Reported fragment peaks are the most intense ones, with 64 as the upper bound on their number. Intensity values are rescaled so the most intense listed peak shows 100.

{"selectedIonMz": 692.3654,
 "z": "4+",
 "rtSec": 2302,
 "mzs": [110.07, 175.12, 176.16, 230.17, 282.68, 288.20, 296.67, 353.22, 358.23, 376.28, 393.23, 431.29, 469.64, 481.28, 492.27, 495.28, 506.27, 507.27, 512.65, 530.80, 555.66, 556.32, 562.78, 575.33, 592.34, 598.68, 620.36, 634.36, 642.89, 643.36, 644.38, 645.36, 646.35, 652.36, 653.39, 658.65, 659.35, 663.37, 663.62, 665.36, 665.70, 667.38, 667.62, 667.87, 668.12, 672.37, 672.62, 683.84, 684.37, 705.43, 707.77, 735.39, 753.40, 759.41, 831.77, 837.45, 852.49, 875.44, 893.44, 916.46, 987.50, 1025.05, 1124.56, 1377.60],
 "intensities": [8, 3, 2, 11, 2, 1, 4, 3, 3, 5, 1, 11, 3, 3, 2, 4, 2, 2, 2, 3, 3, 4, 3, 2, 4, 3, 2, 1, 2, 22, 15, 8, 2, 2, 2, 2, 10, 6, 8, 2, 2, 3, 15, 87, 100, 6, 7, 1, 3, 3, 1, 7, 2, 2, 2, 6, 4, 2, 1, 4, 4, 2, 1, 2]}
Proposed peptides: {"[+229.1629]-YNLDAS[+79.9663]EEEDSNK[+229.1629]K[+229.1629]K[+229.1629]": "65%", "[+229.1629]-YNLDASEEEDS[+79.9663]NK[+229.1629]K[+229.1629]K[+229.1629]": "30%"}
From protein: Zinc finger Ran-binding domain-containing protein 2 (Zranb2, Q9R020)
Protein positions: 183-197
Protein's organism: Mus musculus
Precursor neutral mass: 2765.432 Da
Peaks accounted for (first sequence): 376.28 (y1) | 431.29 (y5+++) | 469.64 (y6+++) | 512.65 (y7+++) | 555.66 (y8+++) | 598.68 (y9+++) | 393.23 (b1) | 507.27 (b2) | 620.36 (b3) | 735.39 (b4) | 1025.05 (y12-H3PO4++) | 875.44 (b6-H3PO4) | 1377.60 (b10-H3PO4) | 667.87 (parent-H3PO4++++) | 230.17 (whole tag) | 668.12 (parent-H3PO4++++ isotope)

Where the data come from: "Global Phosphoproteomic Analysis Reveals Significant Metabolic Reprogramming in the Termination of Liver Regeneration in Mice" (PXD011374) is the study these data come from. Species sampled: Mus musculus. Experimental condition: material: liver; extract: phosphopeptides (IMAC enrichment). Enzyme: trypsin. MS instrument: Q Exactive Plus | fragmentation: HCD.